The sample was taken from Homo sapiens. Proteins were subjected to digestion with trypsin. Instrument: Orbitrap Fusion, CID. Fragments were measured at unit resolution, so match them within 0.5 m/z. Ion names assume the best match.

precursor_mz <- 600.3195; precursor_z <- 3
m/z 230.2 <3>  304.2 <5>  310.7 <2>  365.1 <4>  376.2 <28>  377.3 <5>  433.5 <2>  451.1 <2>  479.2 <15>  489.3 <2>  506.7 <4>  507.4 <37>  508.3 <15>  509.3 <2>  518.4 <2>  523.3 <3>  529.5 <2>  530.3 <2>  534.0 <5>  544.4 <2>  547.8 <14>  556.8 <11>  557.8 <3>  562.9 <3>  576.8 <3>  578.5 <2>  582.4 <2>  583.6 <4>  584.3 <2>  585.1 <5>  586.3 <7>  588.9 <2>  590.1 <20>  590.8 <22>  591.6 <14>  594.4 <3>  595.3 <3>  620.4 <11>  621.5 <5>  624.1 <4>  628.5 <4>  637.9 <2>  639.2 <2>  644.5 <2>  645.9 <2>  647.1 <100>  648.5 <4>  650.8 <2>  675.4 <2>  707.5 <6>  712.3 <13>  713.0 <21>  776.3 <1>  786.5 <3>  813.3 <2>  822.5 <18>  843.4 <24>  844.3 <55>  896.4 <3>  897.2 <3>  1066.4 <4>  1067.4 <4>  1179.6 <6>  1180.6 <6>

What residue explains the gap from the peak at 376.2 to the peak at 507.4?
For a gap of 131.2, the match is methionine (M), with residue mass 131.0.

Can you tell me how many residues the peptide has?
10 residues in total.

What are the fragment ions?
376.2 y1 +K[+229.1629] | 507.4 y2 +M | 620.4 y3 +L | 310.7 y3^2+ | 707.5 b3 +[+229.1629]-QYW | 822.5 b4 +D | 1066.4 b6 +ED | 534.0 b6^2+ | 1179.6 b7 +L | 590.8 b7^2+ | 647.1 b8^2+ +L | 712.3 b9^2+ +M | 377.3 y1 iso1 | 508.3 y2 iso1 | 621.5 y3 iso1 | 1067.4 b6 iso1 | 1180.6 b7 iso1

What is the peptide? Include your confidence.
[+229.1629]-QYWDEDLLMK[+229.1629]
Match probability: 0.99

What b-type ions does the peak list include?
b3, b4, b6, b7, b8 and b9.

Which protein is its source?
Secretogranin-2 (SCG2, P13521), residues 583 to 592.

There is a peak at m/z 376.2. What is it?
The ion at m/z 376.2 is y1, corresponding to the last residue (K), charge 1+.